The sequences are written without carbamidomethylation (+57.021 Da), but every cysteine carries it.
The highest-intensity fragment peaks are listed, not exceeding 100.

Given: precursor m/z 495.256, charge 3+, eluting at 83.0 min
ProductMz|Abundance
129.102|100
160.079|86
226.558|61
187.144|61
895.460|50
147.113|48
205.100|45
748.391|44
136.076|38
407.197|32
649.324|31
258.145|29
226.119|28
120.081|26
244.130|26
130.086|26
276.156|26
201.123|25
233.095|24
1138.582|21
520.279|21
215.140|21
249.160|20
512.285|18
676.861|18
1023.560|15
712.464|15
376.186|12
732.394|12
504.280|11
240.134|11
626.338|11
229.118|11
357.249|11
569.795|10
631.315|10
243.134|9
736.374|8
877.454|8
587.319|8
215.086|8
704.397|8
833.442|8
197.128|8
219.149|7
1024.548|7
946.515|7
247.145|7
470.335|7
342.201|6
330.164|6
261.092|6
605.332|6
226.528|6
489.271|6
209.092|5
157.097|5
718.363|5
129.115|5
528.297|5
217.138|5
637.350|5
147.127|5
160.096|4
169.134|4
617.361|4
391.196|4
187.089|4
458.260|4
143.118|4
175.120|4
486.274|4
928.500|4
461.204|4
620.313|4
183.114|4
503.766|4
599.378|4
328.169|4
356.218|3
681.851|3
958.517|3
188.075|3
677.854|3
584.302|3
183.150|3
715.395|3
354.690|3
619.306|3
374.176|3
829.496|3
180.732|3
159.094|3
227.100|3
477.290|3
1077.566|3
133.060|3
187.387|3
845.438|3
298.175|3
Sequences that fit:
1. MTLDKFVEIMEK (99%)
Elemental formula: C66H110N14O20S2 | Backbone bonds with an ion: 11 of 11 | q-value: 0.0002 | Protein: Probable glycine dehydrogenase (decarboxylating) subunit 2 (gcvPB, A0ABX5QRC0) | Residues: 427-438 | Species: Fervidobacterium changbaicum
Peak assignments: 120.081 = imm(F), 129.102 = y1-H2O, 130.086 = y1-NH3, 147.113 = y1, 187.144 = int. TL-CO, 197.128 = int. TL-H2O, 201.123 = int. LD-CO, 205.100 = a2, 215.086 = b2-H2O, 215.140 = int. TL, 219.149 = int. FV-CO, 229.118 = int. LD, 233.095 = b2, 243.134 = int. EI, 244.130 = int. DK, 247.145 = int. FV, 258.145 = y2-H2O, 261.092 = int. ME, 276.156 = y2, 328.169 = b3-H2O, 330.164 = int. TLD, 342.201 = int. VEI, 374.176 = int. EIM, 376.186 = int. FVE, 391.196 = int. DKF, 407.197 = y3, 458.260 = int. TLDK, 461.204 = b4, 489.271 = int. FVEI, 503.766 = y8-NH3++, 504.280 = int. LDKF, 512.285 = y8++, 520.279 = y4, 569.795 = y9++, 626.338 = y10++, 631.315 = y5-H2O, 649.324 = y5, 676.861 = y11++, 718.363 = b6-H2O, 736.374 = b6, 748.391 = y6, 877.454 = y7-H2O, 895.460 = y7, 1023.560 = y8, 1077.566 = b9, 1138.582 = y9

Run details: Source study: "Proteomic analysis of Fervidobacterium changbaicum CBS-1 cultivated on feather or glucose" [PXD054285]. The biological material was derived from Fervidobacterium changbaicum. Digestion was done with trypsin. MS/MS acquired on Orbitrap Exploris 480.